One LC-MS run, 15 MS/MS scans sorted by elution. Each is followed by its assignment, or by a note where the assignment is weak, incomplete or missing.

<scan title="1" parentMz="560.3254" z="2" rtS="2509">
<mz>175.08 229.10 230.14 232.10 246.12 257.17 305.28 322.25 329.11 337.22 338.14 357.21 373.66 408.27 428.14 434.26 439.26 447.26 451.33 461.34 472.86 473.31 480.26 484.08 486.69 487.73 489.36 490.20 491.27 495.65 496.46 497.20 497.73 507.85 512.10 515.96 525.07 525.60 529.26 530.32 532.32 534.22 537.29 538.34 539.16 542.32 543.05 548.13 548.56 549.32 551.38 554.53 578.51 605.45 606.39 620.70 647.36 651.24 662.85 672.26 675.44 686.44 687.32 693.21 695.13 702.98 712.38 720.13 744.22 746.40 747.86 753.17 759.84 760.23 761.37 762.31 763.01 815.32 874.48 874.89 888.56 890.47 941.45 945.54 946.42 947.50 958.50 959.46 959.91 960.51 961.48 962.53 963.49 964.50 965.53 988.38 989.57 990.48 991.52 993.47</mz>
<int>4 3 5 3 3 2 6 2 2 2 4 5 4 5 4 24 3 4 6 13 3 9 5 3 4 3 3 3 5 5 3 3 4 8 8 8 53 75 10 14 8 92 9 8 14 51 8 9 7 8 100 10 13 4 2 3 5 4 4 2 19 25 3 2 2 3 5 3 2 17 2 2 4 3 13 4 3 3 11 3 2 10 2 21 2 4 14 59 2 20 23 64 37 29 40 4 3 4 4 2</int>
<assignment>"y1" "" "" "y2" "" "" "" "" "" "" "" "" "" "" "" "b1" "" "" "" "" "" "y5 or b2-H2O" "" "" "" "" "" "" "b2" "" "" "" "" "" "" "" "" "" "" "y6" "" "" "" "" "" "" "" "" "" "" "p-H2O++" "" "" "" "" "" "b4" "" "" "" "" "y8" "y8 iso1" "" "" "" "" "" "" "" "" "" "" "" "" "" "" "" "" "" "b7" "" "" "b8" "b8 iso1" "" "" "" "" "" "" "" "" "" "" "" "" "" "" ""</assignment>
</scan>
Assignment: [+304.2071]-EGVGGLAGR
Match confidence: 50%
Could also be: [+304.2071]-EGALAQAR (20%); other (30%)
Different peptides fit this precursor.

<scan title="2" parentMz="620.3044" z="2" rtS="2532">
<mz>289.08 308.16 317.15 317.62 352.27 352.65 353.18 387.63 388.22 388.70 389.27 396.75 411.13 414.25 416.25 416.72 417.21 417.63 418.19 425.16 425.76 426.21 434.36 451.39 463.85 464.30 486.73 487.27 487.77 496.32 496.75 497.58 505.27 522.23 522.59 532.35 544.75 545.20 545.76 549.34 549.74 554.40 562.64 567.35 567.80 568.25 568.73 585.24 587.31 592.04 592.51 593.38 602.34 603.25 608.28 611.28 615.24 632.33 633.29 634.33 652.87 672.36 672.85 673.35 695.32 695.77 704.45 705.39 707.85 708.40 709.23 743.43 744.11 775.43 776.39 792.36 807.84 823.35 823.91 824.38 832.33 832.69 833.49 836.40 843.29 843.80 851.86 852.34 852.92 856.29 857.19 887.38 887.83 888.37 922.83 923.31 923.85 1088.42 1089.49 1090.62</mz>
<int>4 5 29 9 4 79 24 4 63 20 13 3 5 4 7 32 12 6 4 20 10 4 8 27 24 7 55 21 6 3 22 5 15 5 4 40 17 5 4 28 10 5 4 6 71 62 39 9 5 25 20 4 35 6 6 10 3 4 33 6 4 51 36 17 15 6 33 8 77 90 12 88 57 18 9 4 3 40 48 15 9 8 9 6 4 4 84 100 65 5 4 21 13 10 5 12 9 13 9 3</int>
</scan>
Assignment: no confident match

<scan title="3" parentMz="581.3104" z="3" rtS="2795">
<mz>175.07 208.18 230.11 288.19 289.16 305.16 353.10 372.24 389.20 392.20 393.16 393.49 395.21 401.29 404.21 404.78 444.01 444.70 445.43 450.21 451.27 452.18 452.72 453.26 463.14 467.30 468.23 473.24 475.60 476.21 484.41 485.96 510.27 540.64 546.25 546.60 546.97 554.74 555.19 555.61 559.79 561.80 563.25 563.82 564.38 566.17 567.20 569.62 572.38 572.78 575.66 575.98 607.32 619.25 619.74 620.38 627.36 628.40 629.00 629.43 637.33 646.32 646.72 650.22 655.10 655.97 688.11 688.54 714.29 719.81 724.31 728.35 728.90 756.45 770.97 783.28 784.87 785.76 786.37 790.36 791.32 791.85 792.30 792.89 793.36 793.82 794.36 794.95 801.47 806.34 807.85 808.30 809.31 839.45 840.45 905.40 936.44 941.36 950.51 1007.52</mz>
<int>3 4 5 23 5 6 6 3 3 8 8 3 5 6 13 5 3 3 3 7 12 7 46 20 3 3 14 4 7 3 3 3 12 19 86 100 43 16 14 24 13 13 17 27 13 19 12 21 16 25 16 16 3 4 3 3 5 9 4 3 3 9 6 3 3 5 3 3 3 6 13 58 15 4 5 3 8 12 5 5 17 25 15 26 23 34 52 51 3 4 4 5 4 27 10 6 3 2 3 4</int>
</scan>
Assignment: unknown

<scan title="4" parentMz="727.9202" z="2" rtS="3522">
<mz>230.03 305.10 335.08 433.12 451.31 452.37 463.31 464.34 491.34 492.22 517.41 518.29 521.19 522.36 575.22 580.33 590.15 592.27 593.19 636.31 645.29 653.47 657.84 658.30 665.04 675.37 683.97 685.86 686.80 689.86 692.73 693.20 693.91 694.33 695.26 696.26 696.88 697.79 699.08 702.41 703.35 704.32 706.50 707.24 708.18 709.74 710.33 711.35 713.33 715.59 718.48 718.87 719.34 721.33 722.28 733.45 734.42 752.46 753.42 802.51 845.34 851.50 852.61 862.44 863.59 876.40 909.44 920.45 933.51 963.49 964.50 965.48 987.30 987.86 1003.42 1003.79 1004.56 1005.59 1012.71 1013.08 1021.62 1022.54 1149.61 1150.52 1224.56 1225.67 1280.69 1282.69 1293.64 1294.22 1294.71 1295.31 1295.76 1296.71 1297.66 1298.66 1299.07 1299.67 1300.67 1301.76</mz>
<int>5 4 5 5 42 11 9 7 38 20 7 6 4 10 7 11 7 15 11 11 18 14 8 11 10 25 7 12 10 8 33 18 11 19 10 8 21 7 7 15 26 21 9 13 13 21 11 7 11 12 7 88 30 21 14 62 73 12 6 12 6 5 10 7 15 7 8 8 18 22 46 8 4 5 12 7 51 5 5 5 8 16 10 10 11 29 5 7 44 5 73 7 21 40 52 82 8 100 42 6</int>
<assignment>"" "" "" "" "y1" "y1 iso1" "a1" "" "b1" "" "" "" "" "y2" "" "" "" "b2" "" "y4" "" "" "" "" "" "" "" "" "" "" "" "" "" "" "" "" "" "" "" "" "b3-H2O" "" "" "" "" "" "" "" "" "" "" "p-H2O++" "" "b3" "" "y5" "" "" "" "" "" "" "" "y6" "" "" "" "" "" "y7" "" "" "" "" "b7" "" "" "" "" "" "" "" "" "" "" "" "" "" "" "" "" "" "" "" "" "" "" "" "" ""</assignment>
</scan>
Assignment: [+304.2071]-WTEPGGAK[+304.2071] picked at isotope +1
Match confidence: 80%
Could also be: other (20%)

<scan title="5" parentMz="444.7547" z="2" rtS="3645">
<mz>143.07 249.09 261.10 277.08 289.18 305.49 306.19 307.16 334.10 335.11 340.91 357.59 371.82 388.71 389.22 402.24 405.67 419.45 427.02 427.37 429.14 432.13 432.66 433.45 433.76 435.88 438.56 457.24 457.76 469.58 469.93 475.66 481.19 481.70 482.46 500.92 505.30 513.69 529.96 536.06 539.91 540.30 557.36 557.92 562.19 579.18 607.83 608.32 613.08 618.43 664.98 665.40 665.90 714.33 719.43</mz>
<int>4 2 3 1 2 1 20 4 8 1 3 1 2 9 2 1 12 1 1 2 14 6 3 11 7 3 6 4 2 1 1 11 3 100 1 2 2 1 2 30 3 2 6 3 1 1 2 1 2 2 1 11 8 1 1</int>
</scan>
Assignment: no confident match

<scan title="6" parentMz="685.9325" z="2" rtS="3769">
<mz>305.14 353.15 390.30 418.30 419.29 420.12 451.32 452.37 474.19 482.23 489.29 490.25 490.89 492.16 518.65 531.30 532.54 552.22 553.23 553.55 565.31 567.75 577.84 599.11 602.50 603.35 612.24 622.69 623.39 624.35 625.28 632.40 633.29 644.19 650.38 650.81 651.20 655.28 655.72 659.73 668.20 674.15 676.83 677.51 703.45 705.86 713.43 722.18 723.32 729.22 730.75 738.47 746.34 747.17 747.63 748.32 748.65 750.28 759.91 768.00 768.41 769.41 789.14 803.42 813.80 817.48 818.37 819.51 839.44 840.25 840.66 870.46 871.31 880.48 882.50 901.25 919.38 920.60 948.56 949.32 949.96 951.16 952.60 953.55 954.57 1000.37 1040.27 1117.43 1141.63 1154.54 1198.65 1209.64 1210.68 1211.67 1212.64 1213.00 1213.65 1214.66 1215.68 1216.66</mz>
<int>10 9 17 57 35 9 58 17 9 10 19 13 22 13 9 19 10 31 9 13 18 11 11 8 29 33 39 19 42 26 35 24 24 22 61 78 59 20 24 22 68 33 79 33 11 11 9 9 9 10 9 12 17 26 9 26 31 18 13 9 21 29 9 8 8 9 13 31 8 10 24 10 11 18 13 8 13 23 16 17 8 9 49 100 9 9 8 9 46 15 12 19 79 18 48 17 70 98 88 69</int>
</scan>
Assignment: not identified

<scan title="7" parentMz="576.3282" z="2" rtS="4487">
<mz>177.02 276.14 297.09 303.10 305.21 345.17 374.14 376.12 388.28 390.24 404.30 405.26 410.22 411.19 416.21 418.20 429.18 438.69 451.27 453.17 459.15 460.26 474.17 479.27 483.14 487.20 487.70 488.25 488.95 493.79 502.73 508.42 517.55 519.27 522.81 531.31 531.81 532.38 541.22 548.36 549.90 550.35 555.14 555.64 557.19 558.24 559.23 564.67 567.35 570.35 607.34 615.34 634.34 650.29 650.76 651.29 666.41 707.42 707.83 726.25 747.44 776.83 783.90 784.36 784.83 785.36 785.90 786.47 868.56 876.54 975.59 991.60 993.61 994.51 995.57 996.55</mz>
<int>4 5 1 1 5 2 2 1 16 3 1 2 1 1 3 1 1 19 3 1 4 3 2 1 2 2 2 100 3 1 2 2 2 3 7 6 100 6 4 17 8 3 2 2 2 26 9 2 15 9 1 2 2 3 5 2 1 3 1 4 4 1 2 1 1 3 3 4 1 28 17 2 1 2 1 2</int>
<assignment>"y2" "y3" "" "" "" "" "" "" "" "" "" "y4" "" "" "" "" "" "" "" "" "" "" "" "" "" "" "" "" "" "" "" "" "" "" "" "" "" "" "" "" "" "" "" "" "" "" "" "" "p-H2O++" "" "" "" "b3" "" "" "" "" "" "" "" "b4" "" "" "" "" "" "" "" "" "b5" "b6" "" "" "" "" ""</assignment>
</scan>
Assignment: [+304.2071]-TDILEVSA
Match confidence: 65%
Could also be: other (35%)

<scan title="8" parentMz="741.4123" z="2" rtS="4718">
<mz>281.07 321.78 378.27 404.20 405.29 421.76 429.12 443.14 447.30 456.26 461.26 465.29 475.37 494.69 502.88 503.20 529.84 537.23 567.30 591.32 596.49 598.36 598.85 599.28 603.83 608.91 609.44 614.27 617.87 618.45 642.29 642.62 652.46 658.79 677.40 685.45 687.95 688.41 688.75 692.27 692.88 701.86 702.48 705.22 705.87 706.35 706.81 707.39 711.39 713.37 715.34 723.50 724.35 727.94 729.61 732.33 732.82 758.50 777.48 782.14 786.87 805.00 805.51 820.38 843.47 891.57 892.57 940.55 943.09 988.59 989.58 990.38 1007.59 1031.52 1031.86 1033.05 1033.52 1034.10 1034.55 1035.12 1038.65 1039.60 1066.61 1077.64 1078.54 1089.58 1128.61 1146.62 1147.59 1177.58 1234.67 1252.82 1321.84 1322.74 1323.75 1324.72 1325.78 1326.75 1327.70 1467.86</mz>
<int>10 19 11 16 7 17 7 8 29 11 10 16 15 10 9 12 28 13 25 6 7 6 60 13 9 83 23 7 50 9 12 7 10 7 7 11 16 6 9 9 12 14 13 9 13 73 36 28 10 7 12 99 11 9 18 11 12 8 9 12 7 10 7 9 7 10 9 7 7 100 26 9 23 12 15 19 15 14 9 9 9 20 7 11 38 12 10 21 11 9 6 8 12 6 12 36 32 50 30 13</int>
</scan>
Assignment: no confident match

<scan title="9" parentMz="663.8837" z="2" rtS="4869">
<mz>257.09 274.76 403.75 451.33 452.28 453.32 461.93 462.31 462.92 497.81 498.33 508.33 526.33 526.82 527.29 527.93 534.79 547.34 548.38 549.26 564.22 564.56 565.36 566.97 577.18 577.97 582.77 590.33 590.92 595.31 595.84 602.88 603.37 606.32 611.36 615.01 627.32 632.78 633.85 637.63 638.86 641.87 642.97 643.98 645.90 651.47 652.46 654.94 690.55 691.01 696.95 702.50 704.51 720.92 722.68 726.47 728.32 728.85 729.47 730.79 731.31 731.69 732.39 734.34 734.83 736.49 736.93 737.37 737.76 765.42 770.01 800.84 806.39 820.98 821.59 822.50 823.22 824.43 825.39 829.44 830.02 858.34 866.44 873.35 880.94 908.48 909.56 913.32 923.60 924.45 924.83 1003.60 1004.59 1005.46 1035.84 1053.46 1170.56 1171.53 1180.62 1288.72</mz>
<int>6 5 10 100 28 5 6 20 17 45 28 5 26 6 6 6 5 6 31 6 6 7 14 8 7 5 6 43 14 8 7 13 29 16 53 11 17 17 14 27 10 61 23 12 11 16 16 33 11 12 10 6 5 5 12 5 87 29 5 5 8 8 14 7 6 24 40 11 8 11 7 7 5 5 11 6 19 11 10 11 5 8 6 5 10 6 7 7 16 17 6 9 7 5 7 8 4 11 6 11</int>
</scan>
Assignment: unknown

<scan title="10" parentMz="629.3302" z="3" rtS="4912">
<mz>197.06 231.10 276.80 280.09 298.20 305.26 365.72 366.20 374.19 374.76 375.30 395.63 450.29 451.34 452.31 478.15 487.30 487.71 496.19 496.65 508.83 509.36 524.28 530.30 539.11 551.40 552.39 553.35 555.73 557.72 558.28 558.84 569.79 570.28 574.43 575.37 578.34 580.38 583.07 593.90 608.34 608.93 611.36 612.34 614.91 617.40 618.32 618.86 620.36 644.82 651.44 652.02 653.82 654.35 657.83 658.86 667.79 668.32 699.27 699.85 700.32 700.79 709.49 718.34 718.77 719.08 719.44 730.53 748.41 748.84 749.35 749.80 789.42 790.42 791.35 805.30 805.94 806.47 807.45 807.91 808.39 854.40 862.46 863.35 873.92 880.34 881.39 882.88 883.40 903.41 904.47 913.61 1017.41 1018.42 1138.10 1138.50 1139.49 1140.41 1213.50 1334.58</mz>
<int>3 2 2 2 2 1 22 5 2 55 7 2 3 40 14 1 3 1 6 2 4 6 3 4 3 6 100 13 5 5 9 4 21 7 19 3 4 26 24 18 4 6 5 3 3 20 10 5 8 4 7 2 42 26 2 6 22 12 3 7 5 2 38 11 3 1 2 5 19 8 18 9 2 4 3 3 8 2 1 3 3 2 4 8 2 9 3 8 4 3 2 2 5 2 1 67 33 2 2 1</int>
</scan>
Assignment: no peptide assigned

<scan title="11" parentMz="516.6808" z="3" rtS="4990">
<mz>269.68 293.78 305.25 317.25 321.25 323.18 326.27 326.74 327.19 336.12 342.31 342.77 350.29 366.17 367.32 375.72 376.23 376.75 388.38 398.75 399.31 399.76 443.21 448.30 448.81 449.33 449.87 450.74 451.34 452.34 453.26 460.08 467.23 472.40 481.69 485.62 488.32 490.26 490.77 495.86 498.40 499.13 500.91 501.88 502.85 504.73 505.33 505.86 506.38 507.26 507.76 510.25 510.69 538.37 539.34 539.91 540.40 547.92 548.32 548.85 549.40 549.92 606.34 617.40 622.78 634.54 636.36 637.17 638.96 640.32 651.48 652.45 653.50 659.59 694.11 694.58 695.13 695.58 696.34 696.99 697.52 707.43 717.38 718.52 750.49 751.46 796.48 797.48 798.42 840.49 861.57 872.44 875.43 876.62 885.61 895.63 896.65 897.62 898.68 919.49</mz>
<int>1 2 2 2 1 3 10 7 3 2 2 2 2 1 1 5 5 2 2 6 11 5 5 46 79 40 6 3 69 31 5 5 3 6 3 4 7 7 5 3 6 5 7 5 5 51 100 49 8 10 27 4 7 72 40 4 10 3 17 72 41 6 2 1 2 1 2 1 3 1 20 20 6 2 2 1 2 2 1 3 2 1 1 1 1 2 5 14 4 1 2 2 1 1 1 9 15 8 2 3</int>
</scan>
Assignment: no peptide assigned

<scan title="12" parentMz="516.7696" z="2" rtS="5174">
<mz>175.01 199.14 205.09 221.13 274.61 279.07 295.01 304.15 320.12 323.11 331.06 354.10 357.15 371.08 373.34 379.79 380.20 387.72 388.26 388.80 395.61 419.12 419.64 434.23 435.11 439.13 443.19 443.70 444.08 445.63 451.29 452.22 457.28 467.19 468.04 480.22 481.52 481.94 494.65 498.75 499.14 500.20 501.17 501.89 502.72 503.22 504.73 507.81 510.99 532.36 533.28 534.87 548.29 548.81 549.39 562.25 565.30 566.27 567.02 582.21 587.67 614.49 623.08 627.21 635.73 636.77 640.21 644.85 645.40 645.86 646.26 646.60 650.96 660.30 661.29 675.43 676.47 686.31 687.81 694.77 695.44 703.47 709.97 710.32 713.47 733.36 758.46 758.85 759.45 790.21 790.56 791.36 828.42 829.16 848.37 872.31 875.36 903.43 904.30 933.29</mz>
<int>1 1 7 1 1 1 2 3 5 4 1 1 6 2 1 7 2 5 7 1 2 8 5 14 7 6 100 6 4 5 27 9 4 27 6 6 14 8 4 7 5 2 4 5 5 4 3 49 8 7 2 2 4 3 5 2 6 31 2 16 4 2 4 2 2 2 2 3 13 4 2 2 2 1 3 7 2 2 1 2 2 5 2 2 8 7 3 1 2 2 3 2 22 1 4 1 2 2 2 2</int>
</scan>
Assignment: no reliable match

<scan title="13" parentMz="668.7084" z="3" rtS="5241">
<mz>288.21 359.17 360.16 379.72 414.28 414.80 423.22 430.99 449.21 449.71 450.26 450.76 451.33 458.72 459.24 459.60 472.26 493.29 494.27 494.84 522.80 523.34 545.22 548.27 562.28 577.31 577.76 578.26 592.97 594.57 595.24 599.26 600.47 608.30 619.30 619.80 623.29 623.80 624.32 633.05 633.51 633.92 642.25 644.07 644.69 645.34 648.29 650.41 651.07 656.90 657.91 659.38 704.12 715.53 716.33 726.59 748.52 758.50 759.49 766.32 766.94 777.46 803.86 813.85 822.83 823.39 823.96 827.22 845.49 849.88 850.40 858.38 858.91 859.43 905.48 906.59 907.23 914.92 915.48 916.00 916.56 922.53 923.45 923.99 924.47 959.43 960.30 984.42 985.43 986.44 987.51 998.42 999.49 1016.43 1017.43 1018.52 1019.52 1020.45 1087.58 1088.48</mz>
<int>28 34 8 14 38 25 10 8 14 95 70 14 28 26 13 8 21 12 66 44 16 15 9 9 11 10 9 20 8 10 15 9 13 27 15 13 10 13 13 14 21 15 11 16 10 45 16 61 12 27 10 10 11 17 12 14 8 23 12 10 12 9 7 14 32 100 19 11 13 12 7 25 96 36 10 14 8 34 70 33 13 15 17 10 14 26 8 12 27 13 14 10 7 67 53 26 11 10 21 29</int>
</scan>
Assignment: no reliable match

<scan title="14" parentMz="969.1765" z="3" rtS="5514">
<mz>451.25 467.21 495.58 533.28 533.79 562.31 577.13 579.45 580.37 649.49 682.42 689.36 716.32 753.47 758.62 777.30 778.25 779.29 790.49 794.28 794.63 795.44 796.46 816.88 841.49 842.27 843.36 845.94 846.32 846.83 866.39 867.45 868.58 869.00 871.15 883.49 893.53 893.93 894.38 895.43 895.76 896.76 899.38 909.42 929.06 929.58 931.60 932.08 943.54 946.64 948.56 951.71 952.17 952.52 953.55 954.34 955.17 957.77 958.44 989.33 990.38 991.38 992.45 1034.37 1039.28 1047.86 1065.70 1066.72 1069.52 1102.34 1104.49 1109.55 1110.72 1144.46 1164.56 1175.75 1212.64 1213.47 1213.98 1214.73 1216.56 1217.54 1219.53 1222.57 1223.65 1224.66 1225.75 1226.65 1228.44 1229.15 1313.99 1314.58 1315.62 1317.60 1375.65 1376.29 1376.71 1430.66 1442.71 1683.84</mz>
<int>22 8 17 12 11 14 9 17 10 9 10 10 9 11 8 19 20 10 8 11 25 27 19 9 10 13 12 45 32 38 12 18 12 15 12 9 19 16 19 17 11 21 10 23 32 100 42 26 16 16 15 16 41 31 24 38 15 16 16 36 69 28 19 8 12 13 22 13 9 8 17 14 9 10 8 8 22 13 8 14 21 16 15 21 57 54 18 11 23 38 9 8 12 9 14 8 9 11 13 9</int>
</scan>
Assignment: no reliable match

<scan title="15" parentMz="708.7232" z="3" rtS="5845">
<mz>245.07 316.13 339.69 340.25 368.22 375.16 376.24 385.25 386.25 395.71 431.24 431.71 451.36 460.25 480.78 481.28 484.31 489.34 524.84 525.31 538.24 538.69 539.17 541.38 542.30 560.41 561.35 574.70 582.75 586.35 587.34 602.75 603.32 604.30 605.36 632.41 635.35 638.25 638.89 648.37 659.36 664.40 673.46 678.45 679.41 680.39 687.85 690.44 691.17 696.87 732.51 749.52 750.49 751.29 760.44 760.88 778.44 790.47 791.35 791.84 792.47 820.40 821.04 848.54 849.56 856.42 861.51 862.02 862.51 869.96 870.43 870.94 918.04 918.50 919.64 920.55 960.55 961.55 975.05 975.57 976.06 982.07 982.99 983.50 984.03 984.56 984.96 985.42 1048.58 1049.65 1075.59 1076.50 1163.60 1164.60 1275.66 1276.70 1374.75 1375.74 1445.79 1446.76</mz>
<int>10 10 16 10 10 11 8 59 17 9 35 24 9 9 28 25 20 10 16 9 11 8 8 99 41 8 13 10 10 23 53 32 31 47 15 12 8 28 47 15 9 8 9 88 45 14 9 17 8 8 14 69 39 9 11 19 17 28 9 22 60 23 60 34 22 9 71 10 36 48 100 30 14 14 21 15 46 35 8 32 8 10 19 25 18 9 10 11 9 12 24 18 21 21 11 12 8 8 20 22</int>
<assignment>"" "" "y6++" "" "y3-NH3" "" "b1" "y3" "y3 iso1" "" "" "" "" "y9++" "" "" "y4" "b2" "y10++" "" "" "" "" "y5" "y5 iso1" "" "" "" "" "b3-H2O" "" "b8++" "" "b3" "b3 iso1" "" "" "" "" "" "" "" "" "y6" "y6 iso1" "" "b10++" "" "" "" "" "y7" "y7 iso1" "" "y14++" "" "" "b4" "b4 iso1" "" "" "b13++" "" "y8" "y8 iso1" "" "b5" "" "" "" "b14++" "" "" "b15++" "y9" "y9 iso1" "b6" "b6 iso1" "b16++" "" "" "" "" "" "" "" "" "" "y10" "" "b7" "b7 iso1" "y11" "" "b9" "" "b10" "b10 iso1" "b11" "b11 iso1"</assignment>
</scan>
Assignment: [+304.2071]-ALDWAVDEAVAHGVPLR picked at isotope +1
Match confidence: 90%
Could also be: n/a
Explained intensity: 54%

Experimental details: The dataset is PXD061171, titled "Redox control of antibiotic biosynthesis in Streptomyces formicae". Sample origin: Streptomyces formicae. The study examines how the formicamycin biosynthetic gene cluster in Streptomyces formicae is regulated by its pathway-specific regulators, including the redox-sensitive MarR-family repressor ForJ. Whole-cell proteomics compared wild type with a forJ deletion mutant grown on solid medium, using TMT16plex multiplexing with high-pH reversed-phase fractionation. Sample details: material: whole-cell biomass; medium: SFM agar; time: 5 days growth. The digestion used trypsin. Instrument: Orbitrap Eclipse; fragmentation: CID. Low-resolution MS/MS; allow 0.5 m/z on fragment masses.